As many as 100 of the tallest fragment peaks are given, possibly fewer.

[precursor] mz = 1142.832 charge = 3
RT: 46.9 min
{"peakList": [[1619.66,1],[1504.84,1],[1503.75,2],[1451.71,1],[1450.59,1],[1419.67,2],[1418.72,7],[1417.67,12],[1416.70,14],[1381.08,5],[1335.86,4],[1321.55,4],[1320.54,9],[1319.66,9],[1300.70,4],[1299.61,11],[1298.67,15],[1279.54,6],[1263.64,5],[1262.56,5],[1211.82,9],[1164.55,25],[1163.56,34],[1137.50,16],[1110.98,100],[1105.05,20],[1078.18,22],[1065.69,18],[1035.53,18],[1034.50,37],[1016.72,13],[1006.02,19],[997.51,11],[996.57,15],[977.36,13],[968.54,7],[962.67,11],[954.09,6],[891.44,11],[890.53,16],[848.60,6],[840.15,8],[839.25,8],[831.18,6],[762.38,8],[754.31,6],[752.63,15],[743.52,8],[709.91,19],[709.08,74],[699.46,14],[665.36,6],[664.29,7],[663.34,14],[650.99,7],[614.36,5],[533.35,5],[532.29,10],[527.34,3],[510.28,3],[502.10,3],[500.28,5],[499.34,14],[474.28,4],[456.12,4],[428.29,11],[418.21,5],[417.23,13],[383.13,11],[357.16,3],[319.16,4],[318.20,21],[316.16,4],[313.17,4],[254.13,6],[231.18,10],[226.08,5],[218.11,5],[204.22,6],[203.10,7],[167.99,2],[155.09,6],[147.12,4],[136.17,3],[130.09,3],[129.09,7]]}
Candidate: TESGYESSDHVSNGSASLDSPGVEGSGAVMDVGGGK (99%)
Formula: C138H216N40O60S | Calculated mass: 3425.4801 Da | Intensity explained: 51% | Backbone bonds with an ion: 18 of 35 | Protein match: Ubiquitin carboxyl-terminal hydrolase 53 (Usp53, P15975) | Taxon: Mus musculus | Neutral mass: 3425.474 Da | Residues whose order the peaks leave open: T1-E2, S3-S7, S8-S12, N13-G14, S15-S17, L18-D19, G27-A28, V32-G35
Peaks accounted for: 147.12 (y1 +K) | 417.23 (y5) | 532.29 (y6 +D) | 663.34 (y7 +M) | 762.38 (y8 +V) | 890.53 (y10 +GA) | 977.36 (y11 +S) | 1034.50 (y12 +G) | 1163.56 (y13 +E) | 1262.56 (y14 +V) | 1319.66 (y15 +G) | 1416.70 (y16 +P) | 709.08 (y16²⁺) | 1503.75 (y17 +S) | 752.63 (y17²⁺) | 231.18 (b2 +TE) | 754.31 (b7) | 1279.54 (b12) | 1450.59 (b14 +NG) | 848.60 (b17²⁺ +SAS) | 962.67 (b19²⁺ +LD) | 1006.02 (b20²⁺ +S) | 129.09 (y1-H2O) | 1065.69 (y24-H2O²⁺) | 357.16 (b4-H2O) | 203.10 (a2) | 510.28 (a5) | 318.20 (y4 or b3) | 136.17 (Imm-Y) | 418.21 (y5 iso1) | 664.29 (y7 iso1) | 891.44 (y10 iso1) | 1035.53 (y12 iso1) | 1164.55 (y13 iso1) | 1320.54 (y15 iso1) | 1417.67 (y16 iso1) | 1451.71 (b14 iso1) | 1504.84 (y17 iso1)

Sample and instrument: The material is from Mus musculus. The sample: strain: TX1072 female embryonic stem cell line or derived clone; material: embryonic stem cell nuclear extract; extract: anti-FLAG immunoprecipitation, on-bead digest. Enzymatic digestion was performed using trypsin. Note that the data were acquired on Orbitrap Fusion with HCD fragmentation. Fragments were measured at unit resolution, so match them within 0.5 m/z.